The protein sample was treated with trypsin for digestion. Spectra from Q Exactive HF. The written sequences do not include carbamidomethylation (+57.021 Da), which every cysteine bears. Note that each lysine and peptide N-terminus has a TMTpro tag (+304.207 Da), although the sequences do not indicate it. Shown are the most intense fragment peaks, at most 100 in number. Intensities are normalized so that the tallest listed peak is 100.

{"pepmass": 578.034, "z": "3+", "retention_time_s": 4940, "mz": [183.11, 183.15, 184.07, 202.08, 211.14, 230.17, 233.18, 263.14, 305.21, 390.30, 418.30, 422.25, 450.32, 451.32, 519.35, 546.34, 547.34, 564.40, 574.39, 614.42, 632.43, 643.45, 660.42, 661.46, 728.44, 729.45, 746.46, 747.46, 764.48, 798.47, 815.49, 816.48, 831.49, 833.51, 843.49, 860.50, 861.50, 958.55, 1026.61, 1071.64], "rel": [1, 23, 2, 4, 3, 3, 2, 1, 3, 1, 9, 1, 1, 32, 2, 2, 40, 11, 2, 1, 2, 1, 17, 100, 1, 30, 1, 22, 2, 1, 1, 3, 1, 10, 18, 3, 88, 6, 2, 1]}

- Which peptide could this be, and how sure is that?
  1. LEISNPIPIK (0.99)

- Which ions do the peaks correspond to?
  int PI-CO 183.15; int SN-H2O 184.07; int SN 202.08; int PI 211.14; whole tag 305.21; a1+ 390.30; b1+ 418.30; y1+ 451.32; a2+ 519.35; b2+ 547.34; y2+ 564.40; a3+ 632.43; y3-H2O+ 643.45; b3+ 660.42; y3+ 661.46; b4-H2O+ 729.45; b4+ 747.46; a5+ 833.51; b5-H2O+ 843.49; b5+ 861.50; b6+ 958.55; b7+ 1071.64

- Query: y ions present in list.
  y1, y2 and y3.

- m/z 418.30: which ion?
  The peak at m/z 418.30 is the ion b1+, which here means the first residue (L), charge 1+.

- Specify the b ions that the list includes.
  b1, b2, b3, b4, b5, b6 and b7.

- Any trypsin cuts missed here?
  Count: 0.